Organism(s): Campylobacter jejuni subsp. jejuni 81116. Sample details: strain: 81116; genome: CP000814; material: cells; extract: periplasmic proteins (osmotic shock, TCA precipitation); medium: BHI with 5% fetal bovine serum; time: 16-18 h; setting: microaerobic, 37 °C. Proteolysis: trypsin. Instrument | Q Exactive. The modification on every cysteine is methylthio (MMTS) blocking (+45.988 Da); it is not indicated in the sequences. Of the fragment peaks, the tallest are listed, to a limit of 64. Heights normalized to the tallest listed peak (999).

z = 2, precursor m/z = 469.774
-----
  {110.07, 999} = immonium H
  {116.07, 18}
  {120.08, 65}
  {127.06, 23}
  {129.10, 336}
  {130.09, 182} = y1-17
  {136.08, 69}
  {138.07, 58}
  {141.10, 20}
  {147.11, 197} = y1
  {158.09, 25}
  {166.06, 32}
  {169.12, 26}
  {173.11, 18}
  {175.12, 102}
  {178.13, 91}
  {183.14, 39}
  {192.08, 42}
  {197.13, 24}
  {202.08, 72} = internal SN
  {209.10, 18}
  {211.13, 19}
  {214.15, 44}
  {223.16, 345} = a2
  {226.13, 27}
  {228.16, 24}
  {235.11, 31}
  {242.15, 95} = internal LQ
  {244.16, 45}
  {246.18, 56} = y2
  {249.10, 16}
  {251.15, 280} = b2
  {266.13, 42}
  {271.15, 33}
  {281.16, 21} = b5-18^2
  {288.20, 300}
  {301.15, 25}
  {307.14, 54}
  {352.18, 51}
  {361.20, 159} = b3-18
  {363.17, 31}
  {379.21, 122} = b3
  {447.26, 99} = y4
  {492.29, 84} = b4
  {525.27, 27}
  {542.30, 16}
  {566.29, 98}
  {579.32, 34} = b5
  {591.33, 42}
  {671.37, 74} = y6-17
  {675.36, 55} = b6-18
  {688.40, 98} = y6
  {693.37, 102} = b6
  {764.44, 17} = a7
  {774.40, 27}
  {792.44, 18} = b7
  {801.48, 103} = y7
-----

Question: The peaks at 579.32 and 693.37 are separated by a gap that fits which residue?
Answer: The distance between the peaks is 114.05, which fits the residue mass of asparagine (N), 114.04.

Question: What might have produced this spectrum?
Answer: HLQISNVK
Assignment confidence: almost certain

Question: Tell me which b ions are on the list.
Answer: b2, b3, b4, b5, b6 and b7.

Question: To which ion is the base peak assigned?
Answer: m/z 110.07 is immonium H: the immonium ion of histidine.

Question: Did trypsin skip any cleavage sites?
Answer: The peptide contains none.

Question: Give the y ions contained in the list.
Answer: y1, y2, y4, y6 and y7.